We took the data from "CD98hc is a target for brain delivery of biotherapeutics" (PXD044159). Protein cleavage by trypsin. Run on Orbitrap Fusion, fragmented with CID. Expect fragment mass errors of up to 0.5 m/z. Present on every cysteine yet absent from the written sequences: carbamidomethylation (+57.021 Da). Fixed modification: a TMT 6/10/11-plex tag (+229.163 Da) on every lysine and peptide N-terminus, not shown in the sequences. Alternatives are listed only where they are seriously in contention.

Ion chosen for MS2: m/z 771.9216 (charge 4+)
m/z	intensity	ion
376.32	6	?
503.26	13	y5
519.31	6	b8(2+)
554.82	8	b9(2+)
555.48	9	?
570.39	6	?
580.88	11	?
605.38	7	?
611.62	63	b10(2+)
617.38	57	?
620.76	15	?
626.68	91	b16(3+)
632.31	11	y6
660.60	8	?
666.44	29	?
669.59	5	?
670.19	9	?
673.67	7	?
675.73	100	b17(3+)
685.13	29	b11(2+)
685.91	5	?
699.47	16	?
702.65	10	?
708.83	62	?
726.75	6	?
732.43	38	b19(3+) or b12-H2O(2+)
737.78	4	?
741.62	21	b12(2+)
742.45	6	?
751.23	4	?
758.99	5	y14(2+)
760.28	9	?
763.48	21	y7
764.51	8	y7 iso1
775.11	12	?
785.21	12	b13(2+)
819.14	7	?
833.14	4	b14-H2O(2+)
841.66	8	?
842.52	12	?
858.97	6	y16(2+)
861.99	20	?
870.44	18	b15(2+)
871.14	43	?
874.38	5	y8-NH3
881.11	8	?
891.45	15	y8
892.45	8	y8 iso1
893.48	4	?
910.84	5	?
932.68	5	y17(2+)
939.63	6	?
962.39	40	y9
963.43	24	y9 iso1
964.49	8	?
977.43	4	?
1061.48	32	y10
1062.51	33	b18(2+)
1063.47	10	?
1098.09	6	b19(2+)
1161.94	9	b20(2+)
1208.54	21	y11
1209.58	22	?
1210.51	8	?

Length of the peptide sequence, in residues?
It contains 27 residues.

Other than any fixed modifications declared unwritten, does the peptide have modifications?
Modifications to report: none.

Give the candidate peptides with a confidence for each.
LRPGSPSLALFLSNGHFVAQMEGLGTR (0.99)

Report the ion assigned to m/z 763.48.
m/z 763.48 is labelled y7, which refers to the last 7 residues (MEGLGTR), charge 1+.

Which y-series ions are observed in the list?
y5, y6, y7, y8, y9, y10, y11, y14, y16 and y17.

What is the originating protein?
Laminin subunit alpha-5 (LAMA5, O15230), residues 3385 to 3411.